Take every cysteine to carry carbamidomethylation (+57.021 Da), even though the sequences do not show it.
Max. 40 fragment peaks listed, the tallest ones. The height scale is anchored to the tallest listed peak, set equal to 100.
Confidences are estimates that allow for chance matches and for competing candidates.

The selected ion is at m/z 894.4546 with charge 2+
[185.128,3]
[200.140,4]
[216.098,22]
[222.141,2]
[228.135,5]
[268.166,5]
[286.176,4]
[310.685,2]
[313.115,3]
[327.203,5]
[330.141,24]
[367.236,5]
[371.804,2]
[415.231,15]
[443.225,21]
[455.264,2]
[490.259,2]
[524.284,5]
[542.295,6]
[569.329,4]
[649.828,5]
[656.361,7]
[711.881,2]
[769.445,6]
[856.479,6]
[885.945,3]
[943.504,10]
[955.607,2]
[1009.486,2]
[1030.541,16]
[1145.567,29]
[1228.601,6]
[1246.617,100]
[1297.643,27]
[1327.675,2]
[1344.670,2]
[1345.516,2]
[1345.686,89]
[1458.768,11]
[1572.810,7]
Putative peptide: SQNIVTDSSSLSAEAIR[+10.0083], probability 0.99
Modified residues: a heavy SILAC label on R17; Molecular formula: C66[13C]6H124N18[15N]4O30; Bonds covered: 12 of 16; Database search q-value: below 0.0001; Protein match: Spectrin beta chain, non-erythrocytic 1 (SPTBN1, Q01082)
Explained peaks: [(185.128, "y1"), (200.140, "int NI-CO"), (216.098, "b2"), (228.135, "int NI"), (313.115, "b3-NH3"), (327.203, "int NIV"), (330.141, "b3"), (415.231, "a4"), (443.225, "b4"), (455.264, "int QNIV"), (524.284, "b5-H2O"), (542.295, "b5"), (569.329, "y5"), (656.361, "y6"), (769.445, "y7"), (856.479, "y8"), (885.945, "parent-NH3^2+"), (943.504, "y9"), (1030.541, "y10"), (1145.567, "y11"), (1228.601, "y12-H2O"), (1246.617, "y12"), (1327.675, "y13-H2O"), (1345.686, "y13"), (1458.768, "y14"), (1572.810, "y15")]

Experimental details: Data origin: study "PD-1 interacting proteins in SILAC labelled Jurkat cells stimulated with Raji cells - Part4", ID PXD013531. Sampled organism(s): Homo sapiens. Sample conditions: strain: Jurkat T cells with heavy-labelled Raji B cells; material: PD-1-OST affinity-purified complexes from cell lysate; extract: Strep-Tactin affinity purification. The protein sample was treated with trypsin for digestion. Instrument | Orbitrap Fusion Lumos. Fragment m/z values are singly charged equivalents where a charge could be assigned, and as recorded otherwise.